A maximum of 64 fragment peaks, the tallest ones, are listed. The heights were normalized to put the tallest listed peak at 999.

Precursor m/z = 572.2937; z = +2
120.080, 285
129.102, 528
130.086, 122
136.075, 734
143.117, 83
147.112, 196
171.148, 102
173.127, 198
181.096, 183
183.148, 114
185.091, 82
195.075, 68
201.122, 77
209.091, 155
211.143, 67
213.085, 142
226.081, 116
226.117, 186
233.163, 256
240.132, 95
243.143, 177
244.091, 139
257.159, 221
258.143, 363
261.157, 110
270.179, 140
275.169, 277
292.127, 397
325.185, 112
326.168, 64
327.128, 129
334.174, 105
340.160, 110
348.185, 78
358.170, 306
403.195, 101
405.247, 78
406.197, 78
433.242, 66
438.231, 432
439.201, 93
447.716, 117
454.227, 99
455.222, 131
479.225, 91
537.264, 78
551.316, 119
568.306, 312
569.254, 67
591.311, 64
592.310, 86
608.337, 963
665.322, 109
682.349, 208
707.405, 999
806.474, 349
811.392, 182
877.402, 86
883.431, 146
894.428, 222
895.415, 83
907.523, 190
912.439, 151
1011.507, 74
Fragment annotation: 120.08 -> imm F | 129.10 -> y1-H2O | 130.09 -> y1-NH3 | 136.08 -> imm Y | 147.11 -> y1 | 233.16 -> a2 | 243.14 -> y2-H2O | 261.16 -> b2 | 348.19 -> y3 | 479.23 -> y4 | 592.31 -> y5 | 883.43 -> b7
Putative peptide: IFYQIMSNK, 90%
PTMs: none; Share of listed intensity explained: 23%; Termini: one end was not made by the enzyme; Order not shown by the fragments: I1-F2, Y3-Q4

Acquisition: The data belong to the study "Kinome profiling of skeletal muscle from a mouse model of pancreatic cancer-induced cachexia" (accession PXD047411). The sample is from Mus musculus. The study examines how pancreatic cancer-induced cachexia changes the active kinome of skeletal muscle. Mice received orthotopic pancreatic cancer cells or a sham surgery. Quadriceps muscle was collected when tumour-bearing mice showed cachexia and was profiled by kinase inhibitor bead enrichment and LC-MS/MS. Sample conditions: strain: C57BL/6J; material: quadriceps muscle; extract: multiplexed kinase inhibitor bead enrichment. The enzyme used for digestion was trypsin. Fragmentation: HCD; instrument: Q Exactive HF.